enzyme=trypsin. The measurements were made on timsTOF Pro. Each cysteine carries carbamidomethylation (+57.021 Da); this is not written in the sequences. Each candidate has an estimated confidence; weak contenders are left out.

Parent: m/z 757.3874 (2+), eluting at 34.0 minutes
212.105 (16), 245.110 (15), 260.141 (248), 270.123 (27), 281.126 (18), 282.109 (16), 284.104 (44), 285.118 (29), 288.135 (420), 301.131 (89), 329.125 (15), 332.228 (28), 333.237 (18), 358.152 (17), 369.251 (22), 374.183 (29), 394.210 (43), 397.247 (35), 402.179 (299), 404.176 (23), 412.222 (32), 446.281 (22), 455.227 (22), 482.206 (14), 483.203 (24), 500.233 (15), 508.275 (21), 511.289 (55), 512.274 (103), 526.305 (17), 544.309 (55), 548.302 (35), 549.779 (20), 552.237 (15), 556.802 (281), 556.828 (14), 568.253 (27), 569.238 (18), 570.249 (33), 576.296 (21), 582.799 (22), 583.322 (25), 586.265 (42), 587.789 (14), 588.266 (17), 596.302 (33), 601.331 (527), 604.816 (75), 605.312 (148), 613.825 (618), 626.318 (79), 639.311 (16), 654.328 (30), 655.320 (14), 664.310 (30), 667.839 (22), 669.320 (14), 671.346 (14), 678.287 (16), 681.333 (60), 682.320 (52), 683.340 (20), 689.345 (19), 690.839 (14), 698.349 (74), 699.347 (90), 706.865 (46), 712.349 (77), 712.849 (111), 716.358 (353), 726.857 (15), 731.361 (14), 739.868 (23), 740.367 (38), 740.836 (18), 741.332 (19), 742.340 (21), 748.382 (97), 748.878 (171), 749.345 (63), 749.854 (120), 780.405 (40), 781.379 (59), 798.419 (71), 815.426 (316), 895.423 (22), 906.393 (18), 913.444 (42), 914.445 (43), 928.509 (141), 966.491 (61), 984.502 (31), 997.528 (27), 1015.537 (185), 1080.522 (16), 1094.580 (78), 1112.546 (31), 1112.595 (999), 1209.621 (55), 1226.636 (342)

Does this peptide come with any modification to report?
No modifications to list.

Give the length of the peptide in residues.
Peptide length = 14 residues.

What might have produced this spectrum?
TWNPSLVDGPDGKK
Certainty: near certain, 99%
Next best: n/a

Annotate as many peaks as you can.
int NP at 212.105 | a_2 at 260.141 | b_2-H2O at 270.123 | b_2 at 288.135 | int WN at 301.131 | y_3 at 332.228 | a_3 at 374.183 | int PSLV at 397.247 | b_3 at 402.179 | int NPSL at 412.222 | b_4-NH3 at 482.206 | y_10++ at 508.275 | int PSLVD at 512.274 | y_5-H2O at 526.305 | y_5 at 544.309 | y_11++ at 556.802 | b_5-H2O at 568.253 | b_5-NH3 at 569.238 | y_6-H2O at 583.322 | b_5 at 586.265 | y_6 at 601.331 | y_12-H2O++ at 604.816 | y_12-NH3++ at 605.312 | y_12++ at 613.825 | b_6-H2O at 681.333 | b_6-NH3 at 682.320 | y_7-H2O at 698.349 | b_6 at 699.347 | y_13++ at 706.865 | y_7 at 716.358 | p-H2O++ at 748.382 | p-NH3++ at 748.878 | b_7-H2O at 780.405 | b_7-NH3 at 781.379 | b_7 at 798.419 | y_8 at 815.426 | b_8-H2O at 895.423 | b_8 at 913.444 | b_8 isotope at 914.445 | y_9 at 928.509 | y_10-H2O at 997.528 | y_10 at 1015.537 | y_11-H2O at 1094.580 | y_11 at 1112.595 | y_12-NH3 at 1209.621 | y_12 at 1226.636